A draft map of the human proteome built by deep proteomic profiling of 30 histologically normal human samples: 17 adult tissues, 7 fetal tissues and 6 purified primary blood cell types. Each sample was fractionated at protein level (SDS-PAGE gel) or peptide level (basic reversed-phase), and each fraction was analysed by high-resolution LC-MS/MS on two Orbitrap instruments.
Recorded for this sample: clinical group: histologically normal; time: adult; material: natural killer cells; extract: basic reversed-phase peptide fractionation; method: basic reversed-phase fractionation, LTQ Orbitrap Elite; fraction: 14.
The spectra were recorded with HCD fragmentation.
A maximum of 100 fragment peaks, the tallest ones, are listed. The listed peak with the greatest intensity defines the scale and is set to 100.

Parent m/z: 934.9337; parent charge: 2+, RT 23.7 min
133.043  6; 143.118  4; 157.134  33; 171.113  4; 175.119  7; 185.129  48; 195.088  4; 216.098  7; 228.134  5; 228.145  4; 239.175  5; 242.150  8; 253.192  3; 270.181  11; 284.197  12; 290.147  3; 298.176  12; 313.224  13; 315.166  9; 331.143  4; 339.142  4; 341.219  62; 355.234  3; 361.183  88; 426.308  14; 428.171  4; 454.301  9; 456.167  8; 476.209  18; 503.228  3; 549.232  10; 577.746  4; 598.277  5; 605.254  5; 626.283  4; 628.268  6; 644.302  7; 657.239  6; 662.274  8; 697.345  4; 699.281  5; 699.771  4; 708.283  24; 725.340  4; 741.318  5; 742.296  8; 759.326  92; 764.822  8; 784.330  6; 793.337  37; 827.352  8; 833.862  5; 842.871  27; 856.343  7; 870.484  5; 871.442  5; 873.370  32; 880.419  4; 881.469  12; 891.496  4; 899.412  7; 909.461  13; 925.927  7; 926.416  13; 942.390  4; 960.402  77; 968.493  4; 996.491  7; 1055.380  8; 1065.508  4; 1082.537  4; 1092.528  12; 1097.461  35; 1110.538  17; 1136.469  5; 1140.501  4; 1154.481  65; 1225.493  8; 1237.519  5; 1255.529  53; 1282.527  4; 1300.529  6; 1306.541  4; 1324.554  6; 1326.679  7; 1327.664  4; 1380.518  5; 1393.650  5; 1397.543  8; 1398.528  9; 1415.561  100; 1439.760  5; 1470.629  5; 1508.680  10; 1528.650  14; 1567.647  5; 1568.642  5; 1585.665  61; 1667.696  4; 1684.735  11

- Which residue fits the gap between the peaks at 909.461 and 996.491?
  Observed difference: 87.030. Matching residue: serine (S). Residue mass: 87.032.

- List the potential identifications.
  ALVGIC(+57.02)TGHSNPGEDARD (firm)

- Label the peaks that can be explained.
  133.043  C(cam) immonium
143.118  internal GI-CO
157.134  a2
171.113  internal GI
185.129  b2
195.088  internal GH
228.145  internal AR
270.181  internal LVG
284.197  b3
290.147  y2
313.224  a4
331.143  internal GIC(+57.02)
339.142  internal HSN
341.219  b4
361.183  y3
426.308  a5
454.301  b5
456.167  internal C(+57.02)TGH
476.209  y4
549.232  y10^2
577.746  y11^2
605.254  y5
628.268  y12^2
662.274  y6
699.281  y13-H2O^2
699.771  y13-NH3^2
708.283  y13^2
741.318  y7-H2O
742.296  y7-NH3
759.326  y7
764.822  y14^2
784.330  y15-H2O^2
793.337  y15^2
833.862  y16-H2O^2
842.871  y16^2
856.343  y8-NH3
873.370  y8
881.469  a9
899.412  y17^2
909.461  b9
925.927  parent-H2O^2
926.416  parent-NH3^2
942.390  y9-H2O
960.402  y9
968.493  a10
996.491  b10
1082.537  a11
1092.528  b11-H2O
1097.461  y10
1110.538  b11
1136.469  y11-H2O
1154.481  y11
1237.519  y12-H2O
1255.529  y12
1393.650  b14
1397.543  y13-H2O
1398.528  y13-NH3
1415.561  y13
1508.680  b15
1528.650  y14
1567.647  y15-H2O
1568.642  y15-NH3
1585.665  y15
1667.696  y16-NH3
1684.735  y16

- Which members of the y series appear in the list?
  y2, y3, y4, y5, y6, y7, y8, y9, y10, y11, y12, y13, y14, y15, y16 and y17.